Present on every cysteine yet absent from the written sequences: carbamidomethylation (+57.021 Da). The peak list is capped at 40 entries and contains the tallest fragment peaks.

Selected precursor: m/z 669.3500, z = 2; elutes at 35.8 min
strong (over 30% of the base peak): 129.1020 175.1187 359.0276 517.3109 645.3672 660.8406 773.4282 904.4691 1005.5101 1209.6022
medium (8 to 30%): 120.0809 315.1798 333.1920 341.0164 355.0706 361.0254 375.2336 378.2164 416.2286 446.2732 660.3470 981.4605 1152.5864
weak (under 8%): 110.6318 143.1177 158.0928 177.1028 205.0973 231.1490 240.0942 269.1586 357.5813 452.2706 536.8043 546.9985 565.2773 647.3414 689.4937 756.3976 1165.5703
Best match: KGFTMQQAASLR (99%)
Modified residues: none
Calculated mass: 1336.6922 Da
Precursor error: -5.0 ppm
Cleavages seen: 10 of 11
From protein: Retinaldehyde-binding protein 1 (RLBP1, P12271)
Taxon: Homo sapiens
Measured neutral mass: 1336.685 Da
Peaks accounted for:
  1209.6022 y11
  1005.5101 y9
  904.4691 y8
  645.3672 y6
  773.4282 y7
  517.3109 y5
  175.1187 y1
  660.8406 precursor-17(2+)
  1152.5864 y10
  375.2336 y3
  120.0809 immonium F
  660.3470 precursor-18(2+)
  446.2732 y4
  416.2286 b4-18
  333.1920 b3
  315.1798 b3-18
  378.2164 y7-18(2+)
  565.2773 b5
  756.3976 y7-17
  177.1028 internal GF-28
  205.0973 internal GF
  158.0928 y1-17

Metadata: Source organism: Homo sapiens. The fragments were produced by HCD.